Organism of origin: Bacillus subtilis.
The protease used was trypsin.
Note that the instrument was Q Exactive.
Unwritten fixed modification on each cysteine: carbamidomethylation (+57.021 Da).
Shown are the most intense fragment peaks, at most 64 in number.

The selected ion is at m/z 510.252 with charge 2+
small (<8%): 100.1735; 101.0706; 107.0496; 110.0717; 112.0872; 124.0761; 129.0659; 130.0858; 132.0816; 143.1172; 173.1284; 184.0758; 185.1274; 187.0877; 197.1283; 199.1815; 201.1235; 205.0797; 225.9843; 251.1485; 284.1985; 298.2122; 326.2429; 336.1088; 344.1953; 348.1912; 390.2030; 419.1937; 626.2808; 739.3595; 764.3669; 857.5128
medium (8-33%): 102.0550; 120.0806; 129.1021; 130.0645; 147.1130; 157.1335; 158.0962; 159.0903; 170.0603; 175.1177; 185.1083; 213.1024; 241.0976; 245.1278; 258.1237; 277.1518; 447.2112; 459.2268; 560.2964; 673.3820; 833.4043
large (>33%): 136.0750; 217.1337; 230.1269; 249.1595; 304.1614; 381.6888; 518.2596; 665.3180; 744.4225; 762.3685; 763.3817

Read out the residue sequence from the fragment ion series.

The precursor has m/z 510.252 and charge 2+, which gives a neutral mass of 1018.489 Da.

In the y series, reading runs from the C-terminus and begins at water plus a proton (19.018):
y1 175.1177: +156.0999 = R
y2 304.1614: +129.0437 = E
y3 419.1937: +115.0323 = D
y4 518.2596: +99.0659 = V
y5 665.3180: +147.0584 = F
y6 762.3685: +97.0505 = P
y7 833.4043: +71.0358 = A
How far from the last y ion to MH+? 186.09 = W

The peptide comes out as WAPFVDER, calculated mass 1018.487 Da.

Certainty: 99%
Interpreted peaks: 102.0550 is immonium E, 112.0872 is immonium R-NH3, 120.0806 is immonium F, 159.0903 is immonium W, 175.1177 is y1, 217.1337 is internal-PF-CO, 230.1269 is a2, 245.1278 is internal-PF, 258.1237 is b2, 304.1614 is y2, 344.1953 is internal-PFV, 381.6888 is y6²⁺, 419.1937 is y3, 518.2596 is y4, 665.3180 is y5, 762.3685 is y6, 833.4043 is y7
Further peaks fit a co-eluting peptide: YLALLGNEK, charge 2, m/z 510.79; its peaks: 147.1130 is y1, 277.1518 is b2, 348.1912 is b3, 560.2964 is y5, 673.3820 is y6, 744.4225 is y7